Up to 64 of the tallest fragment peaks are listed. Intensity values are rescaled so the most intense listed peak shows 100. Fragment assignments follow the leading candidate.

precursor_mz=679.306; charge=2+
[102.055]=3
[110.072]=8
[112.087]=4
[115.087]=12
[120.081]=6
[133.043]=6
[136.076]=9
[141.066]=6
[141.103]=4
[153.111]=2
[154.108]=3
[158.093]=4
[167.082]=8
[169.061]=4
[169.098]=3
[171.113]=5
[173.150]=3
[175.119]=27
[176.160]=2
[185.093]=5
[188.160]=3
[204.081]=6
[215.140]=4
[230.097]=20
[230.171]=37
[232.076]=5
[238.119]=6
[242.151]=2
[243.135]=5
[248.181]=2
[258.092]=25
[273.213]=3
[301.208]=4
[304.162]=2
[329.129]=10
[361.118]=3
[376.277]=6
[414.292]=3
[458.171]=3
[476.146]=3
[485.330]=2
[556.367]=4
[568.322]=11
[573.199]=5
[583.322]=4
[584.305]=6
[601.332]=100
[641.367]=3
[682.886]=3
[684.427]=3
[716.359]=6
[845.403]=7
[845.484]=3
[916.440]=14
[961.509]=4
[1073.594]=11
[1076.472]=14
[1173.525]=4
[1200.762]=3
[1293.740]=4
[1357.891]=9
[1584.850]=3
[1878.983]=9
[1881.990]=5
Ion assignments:
102.06: imm. E
112.09: imm. R-NH3
133.04: imm. C(cam)
158.09: y1-NH3
167.08: b2-H2O
175.12: y1
185.09: b2
304.16: y2
329.13: APC(cam) internal
361.12: C(cam)AE internal
458.17: PC(cam)AE internal
476.15: C(cam)AED internal
573.20: PC(cam)AED internal
583.32: y5-H2O
584.31: y5-NH3
601.33: y5
716.36: y6
845.40: y7
916.44: y8
1076.47: y9
1173.53: y10
Putative peptide: (ac)-AAPC(cam)AEDPSLER - very high
Theoretical neutral mass: 1356.5980 Da
Matched intensity: 46%
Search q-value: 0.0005
Species: Homo sapiens

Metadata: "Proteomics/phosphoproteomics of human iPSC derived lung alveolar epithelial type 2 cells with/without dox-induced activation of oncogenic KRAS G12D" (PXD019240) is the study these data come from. Organism of origin: Homo sapiens. The sample: strain: iPSC line with NKX2-1 GFP and SFTPC tdTomato reporters; material: iPSC-derived alveolar epithelial type 2 cells; genotype: doxycycline-inducible KRAS G12D in AAVS1; extract: whole proteome; tmt mix: doxycycline vs vehicle. Protease used: trypsin. The data come from Q Exactive HF-X. Fragment peaks have been charge-reduced to 1+ wherever their charge could be determined.